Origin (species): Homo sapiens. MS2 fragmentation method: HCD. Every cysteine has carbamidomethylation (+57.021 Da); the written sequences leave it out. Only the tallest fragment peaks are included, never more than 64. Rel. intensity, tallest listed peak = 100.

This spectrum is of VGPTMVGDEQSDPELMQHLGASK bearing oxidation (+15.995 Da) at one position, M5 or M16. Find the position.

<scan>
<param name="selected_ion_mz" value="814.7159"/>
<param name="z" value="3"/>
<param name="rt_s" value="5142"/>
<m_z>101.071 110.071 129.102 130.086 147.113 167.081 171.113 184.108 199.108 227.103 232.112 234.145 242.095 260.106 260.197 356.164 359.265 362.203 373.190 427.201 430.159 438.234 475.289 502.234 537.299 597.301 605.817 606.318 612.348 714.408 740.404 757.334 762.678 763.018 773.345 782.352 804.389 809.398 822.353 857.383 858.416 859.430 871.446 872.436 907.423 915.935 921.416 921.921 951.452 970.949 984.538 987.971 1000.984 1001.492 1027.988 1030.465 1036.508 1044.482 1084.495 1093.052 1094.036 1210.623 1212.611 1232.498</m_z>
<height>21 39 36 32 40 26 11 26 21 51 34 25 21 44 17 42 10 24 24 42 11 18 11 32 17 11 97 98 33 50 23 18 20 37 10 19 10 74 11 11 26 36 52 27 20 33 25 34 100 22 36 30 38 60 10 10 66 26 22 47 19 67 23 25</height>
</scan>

VGPTM[+15.9949]VGDEQSDPELMQHLGASK, with M5 as the site. There is a fit between y11++ at 605.817, y8 at 871.446 and y11 at 1210.623 and M5, and none between y11++ at 605.817, y8 at 871.446 and y11 at 1210.623 and M16.

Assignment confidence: very strong
Explained peaks:
  101.071 imm. Q
  110.071 imm. H
  129.102 a2
  130.086 y1-NH3
  147.113 y1
  234.145 y2
  362.203 y4
  373.190 internal-LMQ
  430.159 internal-GDEQ
  438.234 b5-CH4SO
  475.289 y5
  502.234 b5
  537.299 b6-CH4SO
  597.301 y11-NH3++
  605.817 y11++
  606.318 y11++ M+1
  612.348 y6
  740.404 y7
  773.345 b8
  871.446 y8
  921.416 y17++
  921.921 y17++ M+1
  970.949 y18++
  984.538 y9
  1030.465 b10
  1044.482 y19++
  1210.623 y11
  1232.498 b12